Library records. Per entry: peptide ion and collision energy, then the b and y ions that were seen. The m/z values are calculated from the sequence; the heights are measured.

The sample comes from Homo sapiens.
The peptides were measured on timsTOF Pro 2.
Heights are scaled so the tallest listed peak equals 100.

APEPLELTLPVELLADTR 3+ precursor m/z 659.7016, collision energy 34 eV
276.167: 32.3 [y2]
462.231: 39.2 [y4]
507.285: 76.2 [y9^2+]
508.277: 27.5 [b5]
563.827: 39.2 [y10^2+]
575.315: 83.7 [y5]
637.319: 41.8 [b6]
688.399: 21.4 [y6]
750.403: 51.3 [b7]
817.441: 100.0 [y7]
851.451: 23.4 [b8]
916.510: 22.1 [y8]
964.535: 32.3 [b9]
1013.563: 36.0 [y9]
1160.656: 20.4 [b11]
1227.694: 31.2 [y11]

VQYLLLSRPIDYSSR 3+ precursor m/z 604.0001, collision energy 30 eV
228.134: 43.4 [b2]
391.198: 40.9 [b3]
419.209: 62.0 [y7^2+]
504.282: 43.0 [b4]
512.246: 48.4 [y4]
535.821: 11.8 [b9^2+]
540.775: 82.1 [y9^2+]
597.317: 63.8 [y10^2+]
617.366: 55.2 [b5]
653.859: 68.8 [y11^2+]
710.401: 49.5 [y12^2+]
730.450: 29.0 [b6]
791.933: 100.0 [y13^2+]
837.410: 47.7 [y7]
855.962: 58.8 [y14^2+]

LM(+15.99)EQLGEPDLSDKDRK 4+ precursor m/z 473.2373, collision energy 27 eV
261.127: 40.4 [b2]
418.241: 100.0 [y3]
488.757: 93.0 [y8^2+]
518.228: 39.0 [b4]
537.283: 62.3 [y9^2+]
546.336: 42.6 [y4]
630.315: 88.1 [y11^2+]
661.363: 67.5 [y5]
688.333: 26.3 [b6]
748.395: 57.9 [y6]
817.376: 25.9 [b7]
861.479: 43.4 [y7]
976.506: 40.4 [y8]
1073.559: 34.6 [y9]

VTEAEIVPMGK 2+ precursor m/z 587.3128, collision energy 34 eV
330.166: 13.2 [b3]
432.228: 100.0 [y4]
530.246: 13.1 [b5]
531.296: 36.1 [y5]
643.330: 11.4 [b6]
644.380: 23.2 [y6]
742.398: 15.5 [b7]
773.423: 12.9 [y7]
844.460: 60.9 [y8]
973.502: 18.0 [y9]
1074.550: 16.2 [y10]